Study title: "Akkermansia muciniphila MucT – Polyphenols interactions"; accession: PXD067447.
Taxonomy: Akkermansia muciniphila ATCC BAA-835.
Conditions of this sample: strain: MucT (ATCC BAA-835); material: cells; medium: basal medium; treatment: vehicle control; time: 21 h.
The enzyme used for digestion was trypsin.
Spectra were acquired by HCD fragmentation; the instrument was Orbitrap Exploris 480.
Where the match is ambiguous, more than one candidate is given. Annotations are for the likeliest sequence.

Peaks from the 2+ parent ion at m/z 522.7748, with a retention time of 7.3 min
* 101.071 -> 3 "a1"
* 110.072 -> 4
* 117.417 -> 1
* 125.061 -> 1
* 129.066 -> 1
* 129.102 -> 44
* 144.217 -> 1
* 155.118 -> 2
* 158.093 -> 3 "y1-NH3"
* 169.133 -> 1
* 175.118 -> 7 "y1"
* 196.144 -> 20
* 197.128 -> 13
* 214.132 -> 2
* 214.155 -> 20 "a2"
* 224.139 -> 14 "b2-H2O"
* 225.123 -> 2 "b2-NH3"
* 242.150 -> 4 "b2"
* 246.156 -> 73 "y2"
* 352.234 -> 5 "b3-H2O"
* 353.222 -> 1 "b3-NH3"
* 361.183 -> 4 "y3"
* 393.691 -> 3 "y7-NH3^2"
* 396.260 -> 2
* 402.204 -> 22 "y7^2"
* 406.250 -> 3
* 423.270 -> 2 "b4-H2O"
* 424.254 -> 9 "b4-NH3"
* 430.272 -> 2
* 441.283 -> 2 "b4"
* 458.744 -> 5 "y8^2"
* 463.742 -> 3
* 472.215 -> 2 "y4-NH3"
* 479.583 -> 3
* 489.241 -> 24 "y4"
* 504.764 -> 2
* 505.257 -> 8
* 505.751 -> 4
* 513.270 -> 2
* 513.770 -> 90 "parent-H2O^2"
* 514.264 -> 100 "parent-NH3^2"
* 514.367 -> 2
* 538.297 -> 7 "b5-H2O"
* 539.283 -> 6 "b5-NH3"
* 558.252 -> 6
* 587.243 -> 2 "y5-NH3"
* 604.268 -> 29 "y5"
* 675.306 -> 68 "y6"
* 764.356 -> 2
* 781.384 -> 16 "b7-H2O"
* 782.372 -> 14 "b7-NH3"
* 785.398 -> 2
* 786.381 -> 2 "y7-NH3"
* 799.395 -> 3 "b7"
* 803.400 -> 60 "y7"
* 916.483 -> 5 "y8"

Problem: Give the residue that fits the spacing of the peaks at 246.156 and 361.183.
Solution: For a gap of 115.027, the match is aspartate (D), with residue mass 115.027.

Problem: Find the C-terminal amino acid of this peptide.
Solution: R, arginine.

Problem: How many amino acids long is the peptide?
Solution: Number of residues: 9.

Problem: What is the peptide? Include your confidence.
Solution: QLKADQDAR
Posterior probability: 99%

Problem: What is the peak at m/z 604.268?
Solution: The signal at m/z 604.268 corresponds to y5, namely the last 5 residues (DQDAR), charge 1+.

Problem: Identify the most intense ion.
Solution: m/z 514.264 is parent-NH3^2: the whole peptide after loss of ammonia.